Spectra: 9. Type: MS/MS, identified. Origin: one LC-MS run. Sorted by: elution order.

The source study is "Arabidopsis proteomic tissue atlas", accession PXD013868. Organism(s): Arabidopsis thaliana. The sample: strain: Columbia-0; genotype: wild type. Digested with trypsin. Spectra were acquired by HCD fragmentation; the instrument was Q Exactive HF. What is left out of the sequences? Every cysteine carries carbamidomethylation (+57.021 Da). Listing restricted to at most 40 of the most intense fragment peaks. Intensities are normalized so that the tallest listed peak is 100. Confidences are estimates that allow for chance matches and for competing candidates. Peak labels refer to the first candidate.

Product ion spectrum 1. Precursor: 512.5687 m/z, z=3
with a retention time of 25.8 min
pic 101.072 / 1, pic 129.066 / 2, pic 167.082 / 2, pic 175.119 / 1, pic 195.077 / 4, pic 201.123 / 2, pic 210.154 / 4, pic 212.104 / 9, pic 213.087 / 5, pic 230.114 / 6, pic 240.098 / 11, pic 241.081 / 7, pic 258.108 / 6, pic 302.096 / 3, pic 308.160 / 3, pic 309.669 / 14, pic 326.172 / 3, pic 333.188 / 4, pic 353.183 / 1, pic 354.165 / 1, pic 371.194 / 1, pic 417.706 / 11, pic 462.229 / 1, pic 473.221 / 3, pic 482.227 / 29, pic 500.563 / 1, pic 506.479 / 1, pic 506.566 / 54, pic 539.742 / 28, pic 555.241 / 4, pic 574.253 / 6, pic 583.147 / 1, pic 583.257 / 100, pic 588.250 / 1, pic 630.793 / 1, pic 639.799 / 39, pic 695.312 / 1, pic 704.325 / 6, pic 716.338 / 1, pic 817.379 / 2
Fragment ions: 101.072: a1, 175.119: y1, 201.123: int. IS, 230.114: a2, 240.098: b2-H2O, 241.081: b2-NH3, 258.108: b2, 309.669: y5 2+, 333.188: y3, 353.183: b3-H2O, 354.165: b3-NH3, 371.194: b3, 417.706: y7 2+, 462.229: y4, 473.221: y8-H2O 2+, 482.227: y8 2+, 506.566: p-H2O 3+, 539.742: y9 2+, 555.241: b5-H2O, 574.253: y10-H2O 2+, 583.257: y10 2+, 630.793: y11-H2O 2+, 639.799: y11 2+, 695.312: y12-H2O 2+, 704.325: y12 2+, 716.338: y6-NH3, 817.379: y7-NH3
Top hit: QEISDETDRETGR
ID confidence: 99%
Other contenders: none close
Mass error: -1.1 ppm
Intensity explained: 90%
Backbone bonds with an ion: 10 of 12

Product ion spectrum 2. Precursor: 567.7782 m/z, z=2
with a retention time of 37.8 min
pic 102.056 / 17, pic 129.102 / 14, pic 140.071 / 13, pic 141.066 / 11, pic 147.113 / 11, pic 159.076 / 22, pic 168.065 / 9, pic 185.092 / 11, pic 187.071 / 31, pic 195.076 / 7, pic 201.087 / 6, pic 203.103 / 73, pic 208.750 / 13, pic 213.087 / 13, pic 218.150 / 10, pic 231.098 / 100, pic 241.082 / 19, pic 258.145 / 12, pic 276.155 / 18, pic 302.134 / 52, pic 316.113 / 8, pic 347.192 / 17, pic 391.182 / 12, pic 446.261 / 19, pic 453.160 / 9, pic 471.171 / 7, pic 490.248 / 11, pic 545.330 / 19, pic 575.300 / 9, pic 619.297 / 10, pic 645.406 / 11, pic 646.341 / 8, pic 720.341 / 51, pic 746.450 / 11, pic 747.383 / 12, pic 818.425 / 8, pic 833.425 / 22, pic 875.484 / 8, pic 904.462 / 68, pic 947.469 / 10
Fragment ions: 102.056: imm E, 129.102: y1-H2O, 147.113: y1, 201.087: int. EA, 203.103: a2, 213.087: b2-H2O, 231.098: b2, 258.145: y2-H2O, 276.155: y2, 302.134: b3, 391.182: y3, 490.248: y4, 619.297: y5, 720.341: y6, 833.425: y7, 904.462: y8
Top hit: TEAITEVDEK
ID confidence: 99%
Other contenders: none close
Mass error: -3.0 ppm
Intensity explained: 62%
Backbone bonds with an ion: 8 of 9
Source protein: Aspartokinase 1, chloroplastic (AK1, Q9LYU8)

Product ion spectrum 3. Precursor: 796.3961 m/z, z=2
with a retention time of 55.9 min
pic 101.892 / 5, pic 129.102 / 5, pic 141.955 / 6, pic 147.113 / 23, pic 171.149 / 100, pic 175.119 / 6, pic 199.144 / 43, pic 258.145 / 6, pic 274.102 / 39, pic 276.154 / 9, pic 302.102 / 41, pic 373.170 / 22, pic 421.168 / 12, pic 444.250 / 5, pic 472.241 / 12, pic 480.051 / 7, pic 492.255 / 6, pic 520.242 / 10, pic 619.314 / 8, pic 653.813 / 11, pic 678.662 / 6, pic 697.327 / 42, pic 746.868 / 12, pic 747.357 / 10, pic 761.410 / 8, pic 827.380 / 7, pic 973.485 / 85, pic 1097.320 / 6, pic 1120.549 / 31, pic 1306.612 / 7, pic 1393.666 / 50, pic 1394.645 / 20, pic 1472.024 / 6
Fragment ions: 129.102: y1-H2O, 147.113: y1, 171.149: a2, 199.144: b2, 258.145: y2-H2O, 274.102: int. SGE, 276.154: y2, 373.170: int. DEK, 472.241: b5, 619.314: b6, 653.813: y11 2+, 697.327: y12 2+, 746.868: y13 2+, 761.410: y6, 973.485: y8, 1120.549: y9, 1306.612: y11, 1393.666: y12
Top hit: VVSGEFPDEKDLEK
ID confidence: 99%
Other contenders: none close
Mass error: -0.0 ppm
Intensity explained: 77%
Backbone bonds with an ion: 8 of 13
Source protein: Gamma-glutamyl peptidase 1 (GGP1, Q9M0A7)

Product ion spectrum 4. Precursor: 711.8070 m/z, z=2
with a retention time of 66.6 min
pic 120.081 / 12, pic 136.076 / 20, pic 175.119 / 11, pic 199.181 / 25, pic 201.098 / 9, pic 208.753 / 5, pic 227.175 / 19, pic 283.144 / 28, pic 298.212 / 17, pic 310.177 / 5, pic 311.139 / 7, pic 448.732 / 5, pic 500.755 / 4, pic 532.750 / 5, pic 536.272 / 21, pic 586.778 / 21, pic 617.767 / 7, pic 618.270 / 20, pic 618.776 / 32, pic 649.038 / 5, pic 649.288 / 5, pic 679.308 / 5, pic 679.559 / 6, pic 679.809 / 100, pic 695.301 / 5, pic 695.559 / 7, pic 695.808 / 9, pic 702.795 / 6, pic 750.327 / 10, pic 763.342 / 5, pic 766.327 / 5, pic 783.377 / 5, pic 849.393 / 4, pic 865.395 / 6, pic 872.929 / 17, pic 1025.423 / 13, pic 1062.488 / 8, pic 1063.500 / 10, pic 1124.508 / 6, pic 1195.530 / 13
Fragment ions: 120.081: imm F, 136.076: imm Y, 175.119: y1, 500.755: y7-CH4SO 2+, 532.750: y7 2+, 586.778: y9-CH4SO 2+, 618.776: y9 2+, 679.809: p-CH4SO 2+, 702.795: p-H2O 2+
Top hit: ADGDREFM(ox)FYR
ID confidence: 90%
Other contenders: none close
Mass error: -2.8 ppm
Intensity explained: 40%
Backbone bonds with an ion: 3 of 10
Source protein: Probable fructokinase-1 (At2g31390, Q9SID0)
Probable second peptide in the scan: IIAVCVDDPEYK/2 at m/z 711.35, with 227.175: b2, 298.212: b3, 310.177: y2, 536.272: y4, 766.327: y6, 865.395: y7, 1025.423: y8, 1195.530: y10

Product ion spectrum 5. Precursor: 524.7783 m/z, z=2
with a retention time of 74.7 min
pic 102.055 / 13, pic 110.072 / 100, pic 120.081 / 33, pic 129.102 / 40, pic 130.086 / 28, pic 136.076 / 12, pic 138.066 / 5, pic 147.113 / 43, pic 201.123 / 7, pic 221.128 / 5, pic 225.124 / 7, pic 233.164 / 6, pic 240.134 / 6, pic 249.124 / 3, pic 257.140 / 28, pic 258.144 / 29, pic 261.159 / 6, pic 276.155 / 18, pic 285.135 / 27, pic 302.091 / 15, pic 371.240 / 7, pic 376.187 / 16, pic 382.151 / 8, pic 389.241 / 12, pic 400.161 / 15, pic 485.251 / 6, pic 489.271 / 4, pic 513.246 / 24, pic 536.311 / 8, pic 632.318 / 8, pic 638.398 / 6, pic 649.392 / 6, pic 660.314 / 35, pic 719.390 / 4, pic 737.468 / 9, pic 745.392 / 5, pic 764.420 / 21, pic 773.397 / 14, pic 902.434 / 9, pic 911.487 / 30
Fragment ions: 102.055: imm E, 110.072: imm H, 120.081: imm F, 129.102: y1-H2O, 130.086: y1-NH3, 147.113: y1, 233.164: int. IF-CO, 257.140: a2, 258.144: y2-H2O, 261.159: int. IF, 276.155: y2, 285.135: b2, 376.187: int. FDI, 382.151: b3-H2O, 389.241: y3, 400.161: b3, 485.251: a4, 489.271: int. DIFL, 513.246: b4, 536.311: y4, 632.318: a5, 649.392: y5, 660.314: b5, 764.420: y6, 773.397: b6, 902.434: b7, 911.487: y7
Top hit: HFDIFLEK
ID confidence: 99%
Other contenders: none close
Mass error: +3.0 ppm
Intensity explained: 86%
Backbone bonds with an ion: 7 of 7
Source protein: DNA N(6)-methyladenine demethylase ALKBH1C (ALKBH1C, Q9LJH2)

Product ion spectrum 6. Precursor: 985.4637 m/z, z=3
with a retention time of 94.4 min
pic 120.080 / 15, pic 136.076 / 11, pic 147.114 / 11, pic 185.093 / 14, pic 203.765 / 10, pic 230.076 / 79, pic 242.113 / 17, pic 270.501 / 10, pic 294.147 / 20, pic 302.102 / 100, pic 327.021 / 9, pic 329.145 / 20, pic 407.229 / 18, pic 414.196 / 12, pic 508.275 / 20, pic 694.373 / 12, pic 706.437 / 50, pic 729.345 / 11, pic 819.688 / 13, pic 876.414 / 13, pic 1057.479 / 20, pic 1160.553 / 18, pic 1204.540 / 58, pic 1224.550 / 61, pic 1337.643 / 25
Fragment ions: 120.080: imm F, 147.114: y1, 185.093: int. PS, 230.076: b2, 294.147: y2, 329.145: b3, 407.229: y3, 414.196: int. PSTQ, 508.275: y4, 1057.479: b9, 1160.553: y10-CH4SO, 1204.540: b10, 1224.550: y10, 1337.643: y11
Top hit: DNVPFHTVM(ox)FPSTQLGTEENWTLM(ox)K
ID confidence: 90%
Other contenders: none close
Mass error: +2.2 ppm
Intensity explained: 60%
Backbone bonds with an ion: 10 of 24

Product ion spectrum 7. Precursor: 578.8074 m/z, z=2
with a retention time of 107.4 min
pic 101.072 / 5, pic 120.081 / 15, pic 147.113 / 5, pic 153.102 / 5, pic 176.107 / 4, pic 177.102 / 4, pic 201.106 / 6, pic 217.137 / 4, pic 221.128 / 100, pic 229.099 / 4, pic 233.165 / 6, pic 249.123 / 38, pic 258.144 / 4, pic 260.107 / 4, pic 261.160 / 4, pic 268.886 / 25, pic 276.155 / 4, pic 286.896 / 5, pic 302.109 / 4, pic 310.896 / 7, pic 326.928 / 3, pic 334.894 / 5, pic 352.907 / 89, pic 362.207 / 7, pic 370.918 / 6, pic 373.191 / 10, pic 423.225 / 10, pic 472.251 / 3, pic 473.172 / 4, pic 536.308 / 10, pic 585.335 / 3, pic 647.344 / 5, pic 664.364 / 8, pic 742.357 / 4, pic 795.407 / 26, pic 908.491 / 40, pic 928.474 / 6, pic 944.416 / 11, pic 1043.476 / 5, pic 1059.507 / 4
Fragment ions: 101.072: imm Q, 120.081: imm F, 147.113: y1, 221.128: a2, 233.165: int. FL-CO, 249.123: b2, 258.144: y2-H2O, 260.107: int. MQ, 261.160: int. FL, 276.155: y2, 362.207: b3, 373.191: int. LMQ, 423.225: y3, 536.308: y4, 647.344: y5-NH3, 664.364: y5, 795.407: y6, 908.491: y7
Top hit: TFLMQLFEK
ID confidence: 99%
Other contenders: none close
Mass error: +0.4 ppm
Intensity explained: 59%
Backbone bonds with an ion: 7 of 8

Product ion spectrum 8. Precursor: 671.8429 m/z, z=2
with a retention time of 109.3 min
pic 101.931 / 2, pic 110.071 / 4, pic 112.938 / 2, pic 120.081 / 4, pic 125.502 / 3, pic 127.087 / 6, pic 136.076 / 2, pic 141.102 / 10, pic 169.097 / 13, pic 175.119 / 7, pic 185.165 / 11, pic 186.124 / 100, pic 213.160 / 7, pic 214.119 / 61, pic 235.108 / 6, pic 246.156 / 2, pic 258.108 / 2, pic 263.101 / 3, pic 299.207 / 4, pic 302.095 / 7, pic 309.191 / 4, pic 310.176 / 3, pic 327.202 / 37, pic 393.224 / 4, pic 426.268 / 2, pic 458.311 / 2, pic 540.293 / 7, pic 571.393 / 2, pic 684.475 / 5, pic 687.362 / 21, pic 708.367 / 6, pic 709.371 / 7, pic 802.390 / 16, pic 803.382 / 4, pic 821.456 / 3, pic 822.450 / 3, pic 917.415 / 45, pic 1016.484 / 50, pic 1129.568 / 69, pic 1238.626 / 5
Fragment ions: 120.081: imm F, 175.119: y1, 185.165: int. VL-CO, 186.124: a2, 213.160: int. VL, 214.119: b2, 235.108: int. DF-CO, 246.156: y2, 263.101: int. DF, 299.207: a3, 309.191: b3-H2O, 310.176: b3-NH3, 327.202: b3, 393.224: y3, 426.268: b4, 540.293: y4, 687.362: y5, 802.390: y6, 917.415: y7, 1016.484: y8, 1129.568: y9
Top hit: NVLVDDFFFAR
ID confidence: 99%
Other contenders: none close
Mass error: -0.4 ppm
Intensity explained: 84%
Backbone bonds with an ion: 9 of 10

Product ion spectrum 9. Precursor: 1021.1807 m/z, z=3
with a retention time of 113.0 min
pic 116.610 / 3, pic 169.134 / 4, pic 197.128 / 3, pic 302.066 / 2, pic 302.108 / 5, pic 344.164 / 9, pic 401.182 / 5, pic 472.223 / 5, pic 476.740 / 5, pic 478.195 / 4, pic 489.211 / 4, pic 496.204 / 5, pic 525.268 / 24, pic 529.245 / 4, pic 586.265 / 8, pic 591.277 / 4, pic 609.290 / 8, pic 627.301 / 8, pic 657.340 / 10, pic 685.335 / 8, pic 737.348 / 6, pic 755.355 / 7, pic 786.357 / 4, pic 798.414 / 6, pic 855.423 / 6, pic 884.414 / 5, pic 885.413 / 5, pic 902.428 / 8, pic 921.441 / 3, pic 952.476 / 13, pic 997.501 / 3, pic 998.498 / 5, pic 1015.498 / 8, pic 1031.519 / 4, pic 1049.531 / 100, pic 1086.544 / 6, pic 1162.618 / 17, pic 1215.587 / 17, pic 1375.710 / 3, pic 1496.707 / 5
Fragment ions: 169.134: int. PV-CO, 197.128: int. PV, 344.164: int. PVM(ox), 401.182: int. PVM(ox)G, 472.223: int. PVM(ox)GA, 476.740: y8 2+, 496.204: b5-H2O, 525.268: y9 2+, 529.245: int. PVM(ox)GAG, 609.290: b6-H2O, 627.301: b6, 737.348: b8-H2O, 755.355: b8, 855.423: y7, 884.414: b9-H2O, 885.413: b9-H2O 13C, 902.428: b9, 952.476: y8, 997.501: b10-H2O, 1015.498: b10, 1031.519: y9-H2O, 1049.531: y9, 1086.544: b11, 1162.618: y10, 1215.587: b12, 1375.710: y13
Top hit: EGPETIGAFIAEPVM(ox)GAGGVIPPPATYFEK
ID confidence: 90%
Other contenders: none close
Mass error: +1.6 ppm
Intensity explained: 80%
Backbone bonds with an ion: 11 of 29